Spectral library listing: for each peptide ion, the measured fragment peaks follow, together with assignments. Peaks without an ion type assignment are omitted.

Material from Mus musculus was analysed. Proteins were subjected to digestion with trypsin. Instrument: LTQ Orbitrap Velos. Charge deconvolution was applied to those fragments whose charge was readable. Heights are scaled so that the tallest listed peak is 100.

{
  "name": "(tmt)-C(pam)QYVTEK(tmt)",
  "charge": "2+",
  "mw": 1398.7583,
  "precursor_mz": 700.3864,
  "mz": [230.171, 264.136, 292.129, 376.223, 376.277, 404.218, 504.282, 505.323, 532.276, 606.368, 667.344, 695.341, 705.435, 766.414, 794.409, 851.472, 868.500, 895.458, 996.563, 1024.503, 1399.773],
  "intensity": [100, 3, 4, 26, 32, 35, 10, 14, 38, 38, 15, 44, 26, 8, 25, 3, 20, 9, 10, 12, 73],
  "ion": ["cleaved tag", "internal QY-CO", "internal QY", "a1", "y1", "b1", "a2", "y2", "b2", "y3", "a3", "b3", "y4", "a4", "b4", "y5-NH3", "y5", "b5", "y6", "b6", "p"]
}
How sure: 0.99

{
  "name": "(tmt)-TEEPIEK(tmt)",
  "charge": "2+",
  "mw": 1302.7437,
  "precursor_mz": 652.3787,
  "mz": [102.055, 230.171, 303.224, 331.217, 340.187, 376.277, 432.266, 460.262, 487.312, 505.320, 561.307, 589.304, 618.403, 686.360, 715.457, 771.450, 799.442, 826.482, 844.505, 900.493, 928.489, 973.544, 1303.754],
  "intensity": [3, 74, 11, 18, 3, 27, 10, 30, 1, 19, 20, 46, 4, 10, 61, 8, 10, 4, 13, 2, 13, 10, 100],
  "ion": ["immonium E", "cleaved tag", "a1", "b1", "internal EPI", "y1", "a2", "b2", "y2-H2O", "y2", "a3", "b3", "y3", "b4", "y4", "a5", "b5", "y5-H2O", "y5", "a6", "b6", "y6", "p"]
}
How sure: 0.99

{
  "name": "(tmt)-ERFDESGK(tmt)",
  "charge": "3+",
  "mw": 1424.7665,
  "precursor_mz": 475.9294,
  "mz": [102.055, 120.081, 230.171, 258.161, 376.277, 433.298, 498.288, 520.330, 645.357, 649.373, 760.381, 777.411, 906.453, 1425.776],
  "intensity": [3, 3, 4, 3, 2, 6, 3, 9, 2, 8, 3, 15, 3, 100],
  "ion": ["immonium E", "immonium F", "cleaved tag", "b2^2+", "y1", "y2", "b2-NH3", "y3", "b3-NH3", "y4", "b4-NH3", "b4", "b5", "p"]
}
How sure: 0.99